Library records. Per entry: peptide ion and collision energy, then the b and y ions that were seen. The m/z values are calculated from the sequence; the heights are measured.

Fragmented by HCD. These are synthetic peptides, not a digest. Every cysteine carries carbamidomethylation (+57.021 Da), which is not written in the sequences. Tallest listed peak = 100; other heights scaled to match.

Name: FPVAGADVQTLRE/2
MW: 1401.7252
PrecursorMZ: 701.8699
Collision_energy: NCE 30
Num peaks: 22
148.06 3 y1
245.13 55 b2
304.16 5 y2
344.20 28 b3
415.23 23 b4
417.25 4 y3
472.26 4 b5
518.29 9 y4
530.28 2 y10++
543.29 3 b6
579.81 3 y11++
628.34 71 b12++
646.35 13 y5
658.32 4 b7
745.42 23 y6
757.39 2 b8
860.45 20 y7
931.48 13 y8
988.51 69 y9
1059.54 100 y10
1158.61 43 y11
1255.66 6 y12

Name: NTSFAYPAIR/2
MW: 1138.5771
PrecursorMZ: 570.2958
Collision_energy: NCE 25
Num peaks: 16
175.12 4 y1
216.10 78 b2
303.13 6 b3
359.24 2 y3
419.23 3 y7++
450.20 3 b4
456.29 60 y4
462.75 2 y8++
513.27 3 y9++
521.24 7 b5
619.36 54 y5
684.30 3 b6
690.39 77 y6
837.46 64 y7
924.49 100 y8
1025.54 1 y9

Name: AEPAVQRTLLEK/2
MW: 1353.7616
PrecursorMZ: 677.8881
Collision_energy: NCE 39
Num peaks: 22
147.11 49 y1
201.09 35 b2
276.16 27 y2
298.14 7 b3
369.18 7 b4
389.24 15 y3
468.25 3 b5
493.80 5 y8++
502.32 4 y4
529.32 8 y9++
577.85 60 y10++
603.37 7 y5
752.40 5 b7
759.47 21 y6
853.45 8 b8
887.53 42 y7
966.54 10 b9
986.60 52 y8
1057.64 60 y9
1079.62 7 b10
1154.69 100 y10
1208.66 7 b11

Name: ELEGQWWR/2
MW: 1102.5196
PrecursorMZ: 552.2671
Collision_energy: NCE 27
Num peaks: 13
175.12 28 y1
243.13 24 b2
338.17 2 y4++
361.20 70 y2
366.68 1 y5++
372.18 4 b3
431.20 4 y6++
487.75 5 y7++
547.28 94 y3
675.34 20 y4
732.36 100 y5
861.40 95 y6
974.48 2 y7

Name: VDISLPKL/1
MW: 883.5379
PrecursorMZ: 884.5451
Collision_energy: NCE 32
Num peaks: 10
215.10 5 b2
260.20 14 y2
328.19 8 b3
357.25 100 y3
415.22 21 b4
470.33 7 y4
528.30 3 b5
557.37 6 y5
670.45 10 y6
785.48 1 y7

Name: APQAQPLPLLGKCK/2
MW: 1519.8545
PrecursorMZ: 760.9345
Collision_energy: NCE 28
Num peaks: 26
147.11 3 y1
169.10 6 b2
297.16 16 b3
307.14 9 y2
368.19 22 b4
435.24 2 y3
492.26 13 y4
496.25 46 b5
513.31 2 y9++
593.30 1 b6
605.34 6 y5
612.86 1 y11++
676.89 7 y12++
687.88 2 b13++
706.39 8 b7
725.42 29 y13++
815.48 27 y7
916.53 3 b9
928.56 4 y8
1025.62 100 y9
1029.61 4 b10
1086.63 1 b11
1153.68 7 y10
1214.73 2 b12
1224.71 16 y11
1352.77 5 y12

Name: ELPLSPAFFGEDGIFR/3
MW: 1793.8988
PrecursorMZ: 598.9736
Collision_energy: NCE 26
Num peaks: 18
175.12 11 y1
243.13 22 b2
304.16 7 y5++
322.19 35 y2
397.20 4 y7++
435.27 12 y3
470.73 22 y8++
492.29 58 y4
544.26 7 y9++
607.32 75 y5
708.39 8 b7
736.36 27 y6
776.89 23 y14++
793.38 100 y7
855.46 10 b8
940.45 32 y8
1087.52 10 y9
1158.56 5 y10

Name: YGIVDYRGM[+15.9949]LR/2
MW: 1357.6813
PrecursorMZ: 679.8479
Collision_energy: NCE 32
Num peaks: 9
175.12 6 y1
221.09 5 b2
288.20 1 y2
334.18 4 b3
406.22 18 y6++
492.26 1 y4
548.27 1 b5
648.36 100 y5
867.44 1 b7

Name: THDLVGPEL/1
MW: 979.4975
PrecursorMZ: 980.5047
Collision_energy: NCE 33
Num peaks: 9
239.11 39 b2
354.14 100 b3
358.20 9 y3
415.22 7 y4
467.22 68 b4
514.29 3 y5
566.29 25 b5
623.31 9 b6
849.41 3 b8

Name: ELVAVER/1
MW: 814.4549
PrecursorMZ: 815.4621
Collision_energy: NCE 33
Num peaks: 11
175.12 100 y1
243.13 33 b2
304.16 13 y2
342.20 39 b3
403.23 9 y3
413.24 57 b4
474.27 8 y4
512.31 17 b5
573.34 7 y5
641.35 5 b6
686.42 32 y6

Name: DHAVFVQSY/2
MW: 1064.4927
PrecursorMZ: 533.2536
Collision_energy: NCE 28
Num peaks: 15
182.08 77 y1
253.09 18 b2
269.11 100 y2
285.64 1 b5++
324.13 35 b3
335.17 12 b6++
397.17 7 y3
399.20 5 b7++
423.20 56 b4
442.72 5 b8++
496.24 1 y4
570.27 98 b5
669.34 90 b6
797.39 45 b7
884.43 15 b8

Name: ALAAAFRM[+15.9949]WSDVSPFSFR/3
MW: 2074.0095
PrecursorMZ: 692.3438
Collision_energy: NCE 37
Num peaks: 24
175.12 31 y1
185.13 100 b2
256.17 50 b3
322.19 6 y2
327.20 6 b4
370.69 3 y6++
398.24 3 b5
409.22 17 y3
545.31 1 b6
556.29 22 y4
653.34 76 y5
701.41 4 b7
740.37 54 y6
760.37 1 b14++
765.86 3 y12++
833.91 1 b15++
839.44 59 y7
848.44 4 b8
874.91 9 y14++
945.95 15 y16++
954.47 24 y8
1041.50 19 y9
1227.58 10 y10
1236.58 6 b11

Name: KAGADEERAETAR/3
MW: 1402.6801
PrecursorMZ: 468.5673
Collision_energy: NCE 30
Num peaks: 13
175.12 3 y1
200.14 2 b2
347.20 3 y3
352.20 3 y6++
416.72 12 y7++
443.22 2 b5
481.24 11 y8++
538.75 3 y9++
547.28 2 y5
572.27 1 b6
574.27 3 y10++
602.78 52 y11++
638.30 100 y12++